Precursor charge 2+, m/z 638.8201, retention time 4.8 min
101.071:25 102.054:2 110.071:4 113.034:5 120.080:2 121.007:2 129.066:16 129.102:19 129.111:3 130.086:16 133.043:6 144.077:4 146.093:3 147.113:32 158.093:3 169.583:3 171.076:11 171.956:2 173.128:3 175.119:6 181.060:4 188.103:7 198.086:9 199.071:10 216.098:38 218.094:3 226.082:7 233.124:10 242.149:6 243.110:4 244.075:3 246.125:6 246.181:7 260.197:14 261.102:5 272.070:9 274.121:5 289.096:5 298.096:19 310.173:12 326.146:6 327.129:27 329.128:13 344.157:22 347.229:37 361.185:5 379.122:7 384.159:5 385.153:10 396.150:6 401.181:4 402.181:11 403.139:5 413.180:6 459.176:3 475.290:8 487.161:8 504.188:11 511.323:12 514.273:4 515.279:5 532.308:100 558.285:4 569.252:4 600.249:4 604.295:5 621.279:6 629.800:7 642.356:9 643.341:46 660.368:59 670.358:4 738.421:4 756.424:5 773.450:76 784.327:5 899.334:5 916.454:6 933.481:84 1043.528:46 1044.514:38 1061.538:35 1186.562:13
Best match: TNQC[+57.0215]LQGQSLK
Probability: 99%
PTMs: carbamidomethylation on C4; Elemental formula: C51H89N17O19S; Theoretical neutral mass: 1275.6241 Da; Mass error: +1.2 ppm; Explained intensity: 76%; Bond coverage: 9 of 10; Order not shown by the fragments: T1-N2
Peak annotations: imm Q = 101.07, y1-H2O = 129.10, y1-NH3 = 130.09, imm C(cam) = 133.04, y1 = 147.11, a2 = 188.10, b2-H2O = 198.09, b2-NH3 = 199.07, b2 = 216.10, int(LQ) = 242.15, int(NQ) = 243.11, int(C[+57.0215]L-CO) = 246.13, y2 = 260.20, int(QC[+57.0215]-CO) = 261.10, int(C[+57.0215]L) = 274.12, int(QC[+57.0215]) = 289.10, b3-H2O = 326.15, b3-NH3 = 327.13, b3 = 344.16, y3 = 347.23, int(QGQS) = 401.18, int(QC[+57.0215]L) = 402.18, int(NQC[+57.0215]) = 403.14, y4 = 475.29, b4-NH3 = 487.16, b4 = 504.19, y5-NH3 = 515.28, y5 = 532.31, b5-NH3 = 600.25, y6-H2O = 642.36, y6-NH3 = 643.34, y6 = 660.37, y7-NH3 = 756.42, y7 = 773.45, y8-NH3 = 916.45, y8 = 933.48, y9-H2O = 1043.53, y9-NH3 = 1044.51, y9 = 1061.54

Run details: Protein digestion was performed with trypsin. The peptides were measured on Orbitrap Fusion Lumos.